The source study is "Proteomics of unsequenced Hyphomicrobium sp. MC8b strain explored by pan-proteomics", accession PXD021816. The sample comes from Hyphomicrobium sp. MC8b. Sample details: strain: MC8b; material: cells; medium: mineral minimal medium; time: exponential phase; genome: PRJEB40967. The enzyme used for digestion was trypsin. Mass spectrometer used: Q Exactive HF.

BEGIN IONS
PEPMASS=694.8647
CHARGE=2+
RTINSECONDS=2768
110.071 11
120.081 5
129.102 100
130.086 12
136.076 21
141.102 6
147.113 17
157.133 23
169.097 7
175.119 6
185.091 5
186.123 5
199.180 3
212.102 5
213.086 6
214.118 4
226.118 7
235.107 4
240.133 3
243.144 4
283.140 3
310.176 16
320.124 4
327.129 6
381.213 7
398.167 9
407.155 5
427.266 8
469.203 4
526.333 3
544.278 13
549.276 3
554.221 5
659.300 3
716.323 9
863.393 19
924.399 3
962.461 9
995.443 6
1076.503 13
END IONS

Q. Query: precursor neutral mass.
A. (m/z − 1.00728) × 2 = 1387.715 Da.

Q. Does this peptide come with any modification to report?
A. No.

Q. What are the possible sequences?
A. AIKNVFGDYAYK
Assignment confidence: near certain, 99%

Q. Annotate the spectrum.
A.
147.113 y1
310.176 y2
381.213 y3
544.278 y4
659.300 y5
716.323 y6
863.393 y7
962.461 y8
1076.503 y9
427.266 b4
526.333 b5
129.102 y1-H2O
130.086 y1-NH3
157.133 a2
186.123 internal NV-CO
214.118 internal NV
235.107 internal YA
243.144 internal KN
320.124 internal FGD
407.155 internal GDYA
120.081 Imm-F
136.076 Imm-Y

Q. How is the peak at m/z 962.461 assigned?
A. Assignment for m/z 962.461: y8, i.e. the last 8 residues (VFGDYAYK), charge 1+.